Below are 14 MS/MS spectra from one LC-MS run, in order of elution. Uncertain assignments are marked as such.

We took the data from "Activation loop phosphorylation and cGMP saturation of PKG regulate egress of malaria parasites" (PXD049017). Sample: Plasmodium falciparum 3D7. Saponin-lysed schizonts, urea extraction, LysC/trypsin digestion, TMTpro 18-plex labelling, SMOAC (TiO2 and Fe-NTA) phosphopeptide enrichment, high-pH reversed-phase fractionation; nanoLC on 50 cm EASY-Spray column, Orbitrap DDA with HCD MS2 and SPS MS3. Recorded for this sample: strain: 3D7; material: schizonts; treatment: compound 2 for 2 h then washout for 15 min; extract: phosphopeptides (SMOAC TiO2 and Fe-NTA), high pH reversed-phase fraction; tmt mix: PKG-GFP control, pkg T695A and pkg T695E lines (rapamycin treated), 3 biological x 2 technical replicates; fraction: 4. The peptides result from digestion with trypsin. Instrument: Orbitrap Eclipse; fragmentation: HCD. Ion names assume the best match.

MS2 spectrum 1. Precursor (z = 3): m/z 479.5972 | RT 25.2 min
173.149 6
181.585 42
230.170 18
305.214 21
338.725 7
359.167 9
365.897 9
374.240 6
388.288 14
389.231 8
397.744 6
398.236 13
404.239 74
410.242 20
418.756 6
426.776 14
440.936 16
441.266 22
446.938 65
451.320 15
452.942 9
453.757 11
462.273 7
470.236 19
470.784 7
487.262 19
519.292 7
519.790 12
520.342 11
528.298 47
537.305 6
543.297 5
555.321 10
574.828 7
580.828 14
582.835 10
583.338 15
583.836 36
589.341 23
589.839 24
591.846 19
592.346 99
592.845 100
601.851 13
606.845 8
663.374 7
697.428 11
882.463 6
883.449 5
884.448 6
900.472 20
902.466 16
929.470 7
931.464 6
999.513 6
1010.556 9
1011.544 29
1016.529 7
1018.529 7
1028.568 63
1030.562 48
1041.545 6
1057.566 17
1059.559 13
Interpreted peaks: nothing assigned
ID: unknown

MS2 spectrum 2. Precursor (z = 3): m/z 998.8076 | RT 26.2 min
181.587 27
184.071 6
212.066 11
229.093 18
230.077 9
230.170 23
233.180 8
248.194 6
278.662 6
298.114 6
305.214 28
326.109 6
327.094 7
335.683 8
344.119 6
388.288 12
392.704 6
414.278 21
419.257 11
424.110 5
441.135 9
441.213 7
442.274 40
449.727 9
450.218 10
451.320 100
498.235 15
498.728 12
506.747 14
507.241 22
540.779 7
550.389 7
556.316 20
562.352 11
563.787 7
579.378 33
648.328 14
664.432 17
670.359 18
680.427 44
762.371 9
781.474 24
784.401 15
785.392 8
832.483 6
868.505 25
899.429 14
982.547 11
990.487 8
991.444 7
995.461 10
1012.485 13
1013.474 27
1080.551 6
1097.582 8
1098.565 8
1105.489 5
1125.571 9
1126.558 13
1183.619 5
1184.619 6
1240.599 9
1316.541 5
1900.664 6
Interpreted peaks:
ion	m/z
y1 +K[TMTpro]	451.320
y2 +Q	579.378
y3 +T	680.427
y4 +T	781.474
y5 +S	868.505
y6 +N	982.547
y8 +SN	1183.619
b1 +[TMTpro]-H	442.274
b2 +N	556.316
b2^2+	278.662
b3 +N	670.359
b3^2+	335.683
b4 +N	784.401
b4^2+	392.704
b5^2+ +N	449.727
b6 +N	1012.485
b6^2+	506.747
b7 +I	1125.571
y2-NH3	562.352
b5-NH3^2+	441.213
b6-NH3	995.461
b6-NH3^2+	498.235
a1	414.278
a7	1097.582
NN internal	229.093
ND internal	230.077
NND internal	344.119
tag ion	305.214
y8 13C	1184.619
ID: [TMTpro]-HNNNNNINNNDNNSNNSTTQK[TMTpro] picked at isotope +1 (90%)

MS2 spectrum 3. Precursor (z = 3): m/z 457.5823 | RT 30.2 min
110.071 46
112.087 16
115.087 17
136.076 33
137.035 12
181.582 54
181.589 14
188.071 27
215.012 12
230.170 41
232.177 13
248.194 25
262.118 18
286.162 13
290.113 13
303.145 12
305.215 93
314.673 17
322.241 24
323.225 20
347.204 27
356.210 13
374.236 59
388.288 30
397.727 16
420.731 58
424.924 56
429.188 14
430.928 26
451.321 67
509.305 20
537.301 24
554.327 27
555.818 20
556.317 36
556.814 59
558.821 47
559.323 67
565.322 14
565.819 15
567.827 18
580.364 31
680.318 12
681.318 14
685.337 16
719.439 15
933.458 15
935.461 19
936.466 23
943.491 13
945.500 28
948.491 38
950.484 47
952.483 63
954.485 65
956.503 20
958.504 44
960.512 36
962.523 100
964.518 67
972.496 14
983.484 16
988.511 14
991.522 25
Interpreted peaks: nothing assigned
ID: no peptide assigned

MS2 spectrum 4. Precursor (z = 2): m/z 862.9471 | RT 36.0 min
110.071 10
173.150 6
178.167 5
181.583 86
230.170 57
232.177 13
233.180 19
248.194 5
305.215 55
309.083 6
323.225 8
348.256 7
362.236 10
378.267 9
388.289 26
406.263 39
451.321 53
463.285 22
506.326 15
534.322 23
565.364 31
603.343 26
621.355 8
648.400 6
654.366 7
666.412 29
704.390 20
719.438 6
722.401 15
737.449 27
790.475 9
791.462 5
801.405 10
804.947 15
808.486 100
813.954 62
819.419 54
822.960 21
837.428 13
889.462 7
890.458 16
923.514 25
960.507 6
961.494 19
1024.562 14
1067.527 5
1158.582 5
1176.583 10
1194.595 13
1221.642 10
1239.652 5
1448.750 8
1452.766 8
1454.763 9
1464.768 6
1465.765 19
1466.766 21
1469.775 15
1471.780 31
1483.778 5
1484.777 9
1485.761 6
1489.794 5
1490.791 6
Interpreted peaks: nothing assigned
ID: unknown

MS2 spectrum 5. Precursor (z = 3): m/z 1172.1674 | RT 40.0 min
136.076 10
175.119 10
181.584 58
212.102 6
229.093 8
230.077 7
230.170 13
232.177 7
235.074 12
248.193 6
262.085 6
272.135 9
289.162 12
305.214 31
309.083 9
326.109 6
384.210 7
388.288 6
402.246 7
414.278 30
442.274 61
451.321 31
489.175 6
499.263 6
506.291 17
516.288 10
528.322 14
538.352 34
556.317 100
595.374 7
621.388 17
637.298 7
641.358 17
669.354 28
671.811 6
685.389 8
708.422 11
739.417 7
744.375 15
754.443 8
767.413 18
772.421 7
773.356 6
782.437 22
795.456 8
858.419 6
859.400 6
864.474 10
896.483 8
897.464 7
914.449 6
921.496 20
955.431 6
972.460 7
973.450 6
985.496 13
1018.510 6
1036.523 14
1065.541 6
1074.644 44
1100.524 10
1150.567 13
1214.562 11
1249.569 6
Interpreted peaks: nothing assigned
ID: no peptide assigned

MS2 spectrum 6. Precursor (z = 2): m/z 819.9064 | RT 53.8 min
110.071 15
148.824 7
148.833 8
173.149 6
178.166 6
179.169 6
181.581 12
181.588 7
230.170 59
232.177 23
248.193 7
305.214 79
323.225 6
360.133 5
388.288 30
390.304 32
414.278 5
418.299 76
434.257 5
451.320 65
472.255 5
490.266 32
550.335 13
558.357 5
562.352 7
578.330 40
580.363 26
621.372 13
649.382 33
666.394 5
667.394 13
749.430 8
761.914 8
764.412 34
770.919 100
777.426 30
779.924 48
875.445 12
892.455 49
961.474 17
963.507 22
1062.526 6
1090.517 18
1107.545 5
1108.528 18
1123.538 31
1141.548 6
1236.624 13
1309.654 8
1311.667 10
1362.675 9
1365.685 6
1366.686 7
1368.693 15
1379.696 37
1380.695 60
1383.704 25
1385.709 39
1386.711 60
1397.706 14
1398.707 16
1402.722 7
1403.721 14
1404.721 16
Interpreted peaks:
ion	m/z
y1 +K[TMTpro]	451.320
y2 +E	580.363
b1 +[TMTpro]-L	418.299
b2 +C[Carbamidomethyl]	578.330
b4 +AQ	777.426
b5 +D	892.455
y2-H2O	562.352
y3-H3PO4	649.382
y4-H3PO4	764.412
y6-H3PO4	963.507
y7-H3PO4	1123.538
b6-H3PO4	961.474
b7-H3PO4	1090.517
a1	390.304
a2	550.335
a3	621.372
a4	749.430
precursor-H3PO4^2+	770.919
C[Carbamidomethyl]AQ internal	360.133
tag ion	305.214
ID: [TMTpro]-LC[Carbamidomethyl]AQDS[Phospho]EK[TMTpro] (95%)

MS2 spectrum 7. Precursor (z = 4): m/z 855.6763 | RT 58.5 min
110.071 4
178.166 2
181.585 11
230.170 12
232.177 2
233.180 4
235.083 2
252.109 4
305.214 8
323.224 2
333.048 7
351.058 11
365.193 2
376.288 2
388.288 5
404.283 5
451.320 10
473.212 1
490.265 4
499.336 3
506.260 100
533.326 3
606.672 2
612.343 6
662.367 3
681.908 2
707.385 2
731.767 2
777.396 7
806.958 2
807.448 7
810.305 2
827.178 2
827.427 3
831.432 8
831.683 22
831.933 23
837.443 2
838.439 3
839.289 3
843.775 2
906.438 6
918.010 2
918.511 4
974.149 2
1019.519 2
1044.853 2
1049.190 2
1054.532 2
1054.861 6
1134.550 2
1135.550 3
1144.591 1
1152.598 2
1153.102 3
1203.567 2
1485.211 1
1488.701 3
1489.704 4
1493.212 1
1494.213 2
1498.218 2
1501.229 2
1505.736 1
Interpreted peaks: nothing assigned
ID: no confident match

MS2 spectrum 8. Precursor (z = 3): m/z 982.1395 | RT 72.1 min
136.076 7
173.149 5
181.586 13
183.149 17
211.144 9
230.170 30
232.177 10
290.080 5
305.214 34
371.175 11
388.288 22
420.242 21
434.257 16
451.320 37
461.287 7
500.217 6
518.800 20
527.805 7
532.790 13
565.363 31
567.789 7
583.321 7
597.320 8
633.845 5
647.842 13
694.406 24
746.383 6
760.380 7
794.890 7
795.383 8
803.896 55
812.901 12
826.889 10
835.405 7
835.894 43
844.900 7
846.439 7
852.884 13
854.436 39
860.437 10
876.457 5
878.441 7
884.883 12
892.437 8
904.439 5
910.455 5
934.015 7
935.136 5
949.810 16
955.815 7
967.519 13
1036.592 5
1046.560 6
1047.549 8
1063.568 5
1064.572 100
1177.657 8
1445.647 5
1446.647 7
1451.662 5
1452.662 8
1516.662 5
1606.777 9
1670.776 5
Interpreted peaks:
ion	m/z
y1 +K[TMTpro]	451.320
b3 +[TMTpro]-YFM	746.383
b4 +N	860.437
y7-H3PO4	1063.568
Y immonium	136.076
tag ion	305.214
ID: [TMTpro]-YFMNEQLDPINNLSNS[Phospho]NDK[TMTpro] (35%); alternatively [TMTpro]-YFMNEQLDPINNLS[Phospho]NSNDK[TMTpro] (25%); alternatively another sequence or form (40%)
Same sequence; the site is what is uncertain.

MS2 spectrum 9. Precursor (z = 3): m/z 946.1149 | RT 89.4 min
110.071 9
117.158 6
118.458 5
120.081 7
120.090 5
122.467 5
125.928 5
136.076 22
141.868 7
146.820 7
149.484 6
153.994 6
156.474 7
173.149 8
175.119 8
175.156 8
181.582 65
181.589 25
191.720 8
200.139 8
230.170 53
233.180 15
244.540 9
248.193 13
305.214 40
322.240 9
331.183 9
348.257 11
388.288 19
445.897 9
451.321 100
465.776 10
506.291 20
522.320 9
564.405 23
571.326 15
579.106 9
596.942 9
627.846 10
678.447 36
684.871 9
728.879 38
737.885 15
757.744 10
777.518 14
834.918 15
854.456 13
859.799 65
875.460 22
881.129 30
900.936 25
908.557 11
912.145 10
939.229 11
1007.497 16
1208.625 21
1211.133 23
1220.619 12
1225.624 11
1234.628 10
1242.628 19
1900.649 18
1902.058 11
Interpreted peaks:
ion	m/z
y1 +K[TMTpro]	451.321
y2 +L	564.405
y3 +N	678.447
y4 +V	777.518
y5 +M	908.557
b2 +[TMTpro]-SN	506.291
tag ion	305.214
ID: [TMTpro]-SNIS[Phospho]RNIS[Phospho]NSDM[Oxidation]EMVNLK[TMTpro] (30%); alternatively [TMTpro]-SNISRNIS[Phospho]NS[Phospho]DM[Oxidation]EMVNLK[TMTpro] (25%); alternatively [TMTpro]-SNIS[Phospho]RNISNS[Phospho]DM[Oxidation]EMVNLK[TMTpro] (25%); alternatively another sequence or form (20%)
Same sequence; the site is what is uncertain.

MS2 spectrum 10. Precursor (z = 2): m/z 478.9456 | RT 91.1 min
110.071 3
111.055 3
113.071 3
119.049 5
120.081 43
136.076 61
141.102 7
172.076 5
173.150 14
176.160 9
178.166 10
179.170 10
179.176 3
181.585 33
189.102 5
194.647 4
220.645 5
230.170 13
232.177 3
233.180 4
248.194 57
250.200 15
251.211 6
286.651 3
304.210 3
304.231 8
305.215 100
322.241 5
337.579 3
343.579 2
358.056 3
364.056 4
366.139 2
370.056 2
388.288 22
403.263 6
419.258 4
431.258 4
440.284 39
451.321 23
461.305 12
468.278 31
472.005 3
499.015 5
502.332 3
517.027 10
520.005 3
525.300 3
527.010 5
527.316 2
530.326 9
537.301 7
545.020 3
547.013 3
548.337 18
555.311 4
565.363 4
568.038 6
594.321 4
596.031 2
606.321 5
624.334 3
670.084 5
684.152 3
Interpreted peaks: nothing assigned
ID: not identified

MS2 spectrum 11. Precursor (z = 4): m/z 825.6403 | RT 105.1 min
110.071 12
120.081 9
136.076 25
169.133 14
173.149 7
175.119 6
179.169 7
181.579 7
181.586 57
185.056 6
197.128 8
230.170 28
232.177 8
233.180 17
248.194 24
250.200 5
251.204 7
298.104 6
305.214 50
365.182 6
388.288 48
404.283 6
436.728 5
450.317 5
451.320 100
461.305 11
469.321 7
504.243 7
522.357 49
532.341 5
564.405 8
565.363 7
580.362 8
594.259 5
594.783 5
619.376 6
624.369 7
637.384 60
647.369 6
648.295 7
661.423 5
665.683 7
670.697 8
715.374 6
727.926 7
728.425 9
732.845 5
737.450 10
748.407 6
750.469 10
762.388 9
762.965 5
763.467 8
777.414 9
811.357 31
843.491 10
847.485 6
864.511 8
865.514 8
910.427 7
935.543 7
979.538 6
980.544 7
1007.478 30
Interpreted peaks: nothing assigned
ID: unassigned

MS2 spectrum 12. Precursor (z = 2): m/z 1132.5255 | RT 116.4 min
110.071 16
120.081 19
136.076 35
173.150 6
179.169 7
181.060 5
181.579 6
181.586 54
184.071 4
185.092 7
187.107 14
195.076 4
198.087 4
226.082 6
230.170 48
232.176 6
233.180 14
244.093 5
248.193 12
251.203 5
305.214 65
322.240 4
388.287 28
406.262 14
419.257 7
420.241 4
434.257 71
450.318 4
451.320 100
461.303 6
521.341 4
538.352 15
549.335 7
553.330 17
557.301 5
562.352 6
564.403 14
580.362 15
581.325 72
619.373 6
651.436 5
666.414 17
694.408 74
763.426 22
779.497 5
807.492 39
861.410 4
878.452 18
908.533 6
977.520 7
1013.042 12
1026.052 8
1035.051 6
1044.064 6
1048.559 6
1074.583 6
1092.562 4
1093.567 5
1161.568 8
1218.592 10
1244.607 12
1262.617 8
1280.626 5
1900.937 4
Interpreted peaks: nothing assigned
ID: unknown

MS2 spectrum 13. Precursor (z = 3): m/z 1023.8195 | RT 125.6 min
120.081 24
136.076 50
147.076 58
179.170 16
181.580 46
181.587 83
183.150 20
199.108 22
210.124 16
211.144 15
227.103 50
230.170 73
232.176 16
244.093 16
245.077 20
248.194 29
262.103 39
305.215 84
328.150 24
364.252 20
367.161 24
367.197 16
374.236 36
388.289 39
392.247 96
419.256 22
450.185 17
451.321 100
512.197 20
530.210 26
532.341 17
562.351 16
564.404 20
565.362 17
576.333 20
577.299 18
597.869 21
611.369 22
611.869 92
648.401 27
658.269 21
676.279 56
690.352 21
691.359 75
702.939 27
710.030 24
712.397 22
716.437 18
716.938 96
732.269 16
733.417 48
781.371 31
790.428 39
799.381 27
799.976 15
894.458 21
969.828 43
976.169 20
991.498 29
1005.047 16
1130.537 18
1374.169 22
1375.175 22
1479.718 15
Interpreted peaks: nothing assigned
ID: unassigned

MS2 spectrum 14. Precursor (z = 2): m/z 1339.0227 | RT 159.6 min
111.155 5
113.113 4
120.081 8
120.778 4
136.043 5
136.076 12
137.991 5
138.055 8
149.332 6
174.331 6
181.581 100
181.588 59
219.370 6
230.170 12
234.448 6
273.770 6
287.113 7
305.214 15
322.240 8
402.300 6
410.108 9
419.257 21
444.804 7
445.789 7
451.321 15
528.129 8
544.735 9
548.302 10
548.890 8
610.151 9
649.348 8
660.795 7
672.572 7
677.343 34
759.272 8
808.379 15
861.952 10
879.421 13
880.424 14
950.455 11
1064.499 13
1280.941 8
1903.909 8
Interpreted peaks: nothing assigned
ID: unidentified